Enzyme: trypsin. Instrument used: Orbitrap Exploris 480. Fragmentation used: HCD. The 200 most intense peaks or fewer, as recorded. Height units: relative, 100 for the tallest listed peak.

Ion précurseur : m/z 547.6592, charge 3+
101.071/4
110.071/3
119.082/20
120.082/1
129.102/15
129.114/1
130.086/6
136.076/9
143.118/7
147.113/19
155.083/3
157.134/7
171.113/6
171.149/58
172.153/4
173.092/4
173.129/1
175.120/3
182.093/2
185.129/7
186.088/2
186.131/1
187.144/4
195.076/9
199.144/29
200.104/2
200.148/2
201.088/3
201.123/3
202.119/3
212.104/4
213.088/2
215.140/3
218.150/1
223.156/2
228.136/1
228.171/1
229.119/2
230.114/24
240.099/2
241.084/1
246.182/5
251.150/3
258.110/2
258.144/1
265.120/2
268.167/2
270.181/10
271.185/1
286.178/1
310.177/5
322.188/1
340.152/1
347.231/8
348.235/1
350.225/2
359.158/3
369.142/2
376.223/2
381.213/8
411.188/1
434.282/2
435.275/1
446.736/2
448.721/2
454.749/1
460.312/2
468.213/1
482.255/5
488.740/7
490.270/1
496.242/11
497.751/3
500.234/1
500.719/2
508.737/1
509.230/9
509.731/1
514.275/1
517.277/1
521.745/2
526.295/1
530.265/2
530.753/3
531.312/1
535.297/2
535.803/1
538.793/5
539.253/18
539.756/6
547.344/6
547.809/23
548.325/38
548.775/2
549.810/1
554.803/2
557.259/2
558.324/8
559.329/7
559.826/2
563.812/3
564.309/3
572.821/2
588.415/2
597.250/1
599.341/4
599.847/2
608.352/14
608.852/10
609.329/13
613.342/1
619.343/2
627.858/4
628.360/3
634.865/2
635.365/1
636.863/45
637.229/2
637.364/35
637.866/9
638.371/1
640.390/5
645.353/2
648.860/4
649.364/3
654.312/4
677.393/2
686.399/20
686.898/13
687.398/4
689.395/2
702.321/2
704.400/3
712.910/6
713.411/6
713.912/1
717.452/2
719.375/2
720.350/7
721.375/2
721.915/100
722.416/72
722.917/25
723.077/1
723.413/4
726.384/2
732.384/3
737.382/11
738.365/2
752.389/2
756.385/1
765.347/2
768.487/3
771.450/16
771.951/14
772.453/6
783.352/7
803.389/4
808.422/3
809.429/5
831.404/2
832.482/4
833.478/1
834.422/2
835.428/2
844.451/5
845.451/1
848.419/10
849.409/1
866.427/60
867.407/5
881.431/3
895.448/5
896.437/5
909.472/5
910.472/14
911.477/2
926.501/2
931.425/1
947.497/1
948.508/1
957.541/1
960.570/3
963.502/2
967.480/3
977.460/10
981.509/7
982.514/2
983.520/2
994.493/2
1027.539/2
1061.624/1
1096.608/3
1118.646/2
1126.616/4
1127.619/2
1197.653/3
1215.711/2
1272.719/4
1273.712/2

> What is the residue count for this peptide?
The peptide is 16 residues long.

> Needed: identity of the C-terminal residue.
Lysine, written K.

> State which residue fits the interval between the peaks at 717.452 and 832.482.
The interval measures 115.030 and matches aspartate (D), residue mass 115.027.

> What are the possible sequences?
1. VVAVGPGTKDEKITVK 99%

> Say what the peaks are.
129.102 [y1-H2O], 130.086 [y1-NH3], 143.118 [int. VA-CO], 147.113 [y1], 155.083 [int. GP], 171.113 [int. VA], 171.149 [a2], 172.153 [a2 13C], 173.129 [int. TV-CO], 187.144 [int. IT-CO], 199.144 [b2], 200.148 [b2 13C], 201.123 [int. TV], 212.104 [int. GPG], 215.140 [int. IT], 228.136 [int. AVG], 228.171 [y2-H2O], 246.182 [y2], 258.144 [int. EK], 270.181 [b3], 271.185 [b3 13C], 347.231 [y3], 348.235 [y3 13C], 350.225 [y6-H2O++], 460.312 [y4], 531.312 [y9++], 599.341 [y11-H2O++], 599.847 [y11-H2O++ 13C], 608.352 [y11++], 608.852 [y11++ 13C], 627.858 [y12-H2O++], 628.360 [y12-H2O++ 13C], 636.863 [y12++], 637.364 [y12++ 13C], 637.866 [y12++ 13C2], 638.371 [y12++ 13C3], 677.393 [y13-H2O++], 686.399 [y13++], 686.898 [y13++ 13C], 687.398 [y13++ 13C2], 689.395 [b14-H2O++], 712.910 [y14-H2O++], 713.411 [y14-H2O++ 13C], 713.912 [y14-H2O++ 13C2], 717.452 [y6], 721.915 [y14++], 722.416 [y14++ 13C], 722.917 [y14++ 13C2], 723.413 [y14++ 13C3], 771.450 [y15++], 771.951 [y15++ 13C], 772.453 [y15++ 13C2], 832.482 [y7], 960.570 [y8], 1061.624 [y9], 1118.646 [y10], 1272.719 [y12], 1273.712 [y12 13C]
Probable co-eluting peptide: TQEQLDAYK/2 at m/z 548.27, with 230.114 [b2], 310.177 [y2], 359.158 [b3], 381.213 [y3], 496.242 [y4], 609.329 [y5], 737.382 [y6], 866.427 [y7]